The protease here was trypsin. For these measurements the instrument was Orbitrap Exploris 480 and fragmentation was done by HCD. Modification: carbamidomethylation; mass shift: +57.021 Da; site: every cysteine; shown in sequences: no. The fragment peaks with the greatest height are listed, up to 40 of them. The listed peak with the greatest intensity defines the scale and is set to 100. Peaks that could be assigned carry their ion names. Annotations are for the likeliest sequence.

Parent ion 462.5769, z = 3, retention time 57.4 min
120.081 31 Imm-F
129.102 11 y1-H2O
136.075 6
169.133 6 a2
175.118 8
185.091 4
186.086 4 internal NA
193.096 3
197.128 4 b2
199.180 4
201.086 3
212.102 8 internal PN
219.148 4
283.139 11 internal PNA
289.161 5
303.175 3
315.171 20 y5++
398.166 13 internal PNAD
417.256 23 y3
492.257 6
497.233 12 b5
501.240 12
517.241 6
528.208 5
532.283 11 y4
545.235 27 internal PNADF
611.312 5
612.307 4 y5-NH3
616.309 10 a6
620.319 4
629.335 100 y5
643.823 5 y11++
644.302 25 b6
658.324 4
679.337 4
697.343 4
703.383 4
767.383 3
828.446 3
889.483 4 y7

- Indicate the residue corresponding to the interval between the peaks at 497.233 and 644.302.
  A gap of 147.069 fits phenylalanine (F), residue mass 147.068.

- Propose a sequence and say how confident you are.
  VPNADFIPDNRK
Confidence in the match: confident

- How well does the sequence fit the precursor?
  Error in ppm: -0.8 (calculated m/z 462.5772).

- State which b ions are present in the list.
  b2, b5 and b6.